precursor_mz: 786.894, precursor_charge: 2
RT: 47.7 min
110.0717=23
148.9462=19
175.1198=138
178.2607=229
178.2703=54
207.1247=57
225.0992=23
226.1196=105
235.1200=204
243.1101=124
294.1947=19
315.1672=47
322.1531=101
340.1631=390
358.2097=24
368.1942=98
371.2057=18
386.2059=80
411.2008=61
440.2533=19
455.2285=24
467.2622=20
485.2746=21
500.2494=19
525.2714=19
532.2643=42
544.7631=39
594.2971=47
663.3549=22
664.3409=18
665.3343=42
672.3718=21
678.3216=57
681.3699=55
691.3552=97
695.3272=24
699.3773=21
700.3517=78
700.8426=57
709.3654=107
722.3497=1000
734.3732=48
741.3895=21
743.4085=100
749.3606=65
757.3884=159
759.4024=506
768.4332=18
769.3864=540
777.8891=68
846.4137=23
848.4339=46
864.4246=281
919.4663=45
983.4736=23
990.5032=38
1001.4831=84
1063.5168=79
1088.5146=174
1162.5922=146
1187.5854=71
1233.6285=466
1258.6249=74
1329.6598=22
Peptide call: GSVAAVSHPQEVAPHS, probability 0.99
Mods: none | Explained intensity: 51% | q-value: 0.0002 | Residues the ladder does not order: G1-V3, P9-E11
Fragment ions:
* 243.11 = y2
* 340.16 = y3
* 411.20 = y4
* 864.42 = y8
* 1001.48 = y9
* 1088.51 = y10
* 544.76 = y10 2+
* 1187.59 = y11
* 594.30 = y11 2+
* 1258.62 = y12
* 1329.66 = y13
* 665.33 = y13 2+
* 315.17 = b4
* 386.21 = b5
* 485.27 = b6
* 709.37 = b8
* 1063.52 = b11
* 532.26 = b11 2+
* 1162.59 = b12
* 1233.63 = b13
* 734.37 = b15 2+
* 225.10 = y2-H2O
* 322.15 = y3-H2O
* 749.36 = y7-H2O
* 846.41 = y8-H2O
* 983.47 = y9-H2O
* 226.12 = b3-H2O
* 368.19 = b5-H2O
* 467.26 = b6-H2O
* 691.36 = b8-H2O
* 358.21 = a5
* 681.37 = a8
* 777.89 = prec-H2O 2+
* 207.12 = int(HP-CO)
* 235.12 = int(HP)
* 525.27 = int(PQEVA)
* 110.07 = Imm-H

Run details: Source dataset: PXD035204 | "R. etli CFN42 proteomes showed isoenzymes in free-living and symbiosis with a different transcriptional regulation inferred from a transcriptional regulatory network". Species of origin: Rhizobium etli CFN 42. Recorded for this sample: strain: CFN42; material: bacteroids from root nodules; setting: symbiosis with Phaseolus vulgaris; time: 18 days post-inoculation. Digested with trypsin. Setup: LTQ, HCD.